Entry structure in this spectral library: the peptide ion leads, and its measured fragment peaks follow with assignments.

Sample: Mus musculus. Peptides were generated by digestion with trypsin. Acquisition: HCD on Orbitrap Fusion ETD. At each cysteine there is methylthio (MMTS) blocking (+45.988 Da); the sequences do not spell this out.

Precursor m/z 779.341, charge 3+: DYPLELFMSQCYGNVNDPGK
120.08 596 imm F
129.10 210 y1-H2O
136.08 723 imm Y
147.11 187 y1
173.57 877
175.12 126
183.11 121
183.15 236
201.12 323
204.13 142 y2
211.14 285
215.14 145
216.10 122
243.13 130
251.10 606 a2
262.15 290
301.19 999 y3
340.19 406 internal-PLE
353.18 127
375.24 227
449.73 215
453.27 267 internal-PLEL
485.25 559
488.32 192
519.76 189
530.26 288 y5
554.27 289
554.77 293
563.28 127
572.34 131
600.34 224 internal-PLELF
616.38 236
618.28 156 b5
620.32 122
629.32 123 y6
717.35 145
731.37 288 b6
743.37 227 y7
744.43 234
765.38 125
785.37 474
799.39 181
800.39 942 y8
802.41 125
845.48 565
870.42 217
898.46 634
916.53 362
963.46 242 y9
969.50 240
987.55 280
1032.49 123
1038.53 182
1067.65 332
1102.59 319
1107.53 478
1112.45 319 y10
1113.47 236
1123.50 131
1125.54 402
1126.56 315
1144.57 124
1239.61 124
1327.58 170
Chance of being right: 99%

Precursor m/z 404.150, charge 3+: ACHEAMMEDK
120.08 389
129.10 999 y1-H2O
130.09 619 y1-NH3
136.08 230
147.11 746 y1
155.08 75
156.08 116
158.09 120
166.06 117
173.58 807
175.12 776
183.15 353
188.07 76
191.07 76
209.09 74
226.12 228
230.11 75
233.09 131
233.13 225
239.11 102
244.13 164 y2-H2O
249.10 111
251.15 137
259.07 73
260.11 142
261.09 115
262.14 841 y2
263.08 155
265.60 87
267.11 238
274.19 137
278.12 113
287.06 310
288.20 120
298.60 227
307.11 120
320.14 221 internal-HEA-H2O
338.15 74 internal-HEA
355.21 83
358.10 484 b3
360.20 75
373.17 745 y3-H2O
376.12 84 internal-MED
386.20 107
391.18 248 y3
396.12 218
416.11 197 internal-CHE
435.16 80
459.15 182 a4
487.14 766 b4
522.22 584 y4
525.16 197
530.19 156 a5
535.30 82
539.29 107
546.34 453
558.18 570 b5
579.29 73
596.32 657
650.36 75
653.26 84 y5
689.22 100 b6
692.38 160
709.40 681
Chance of being right: 99%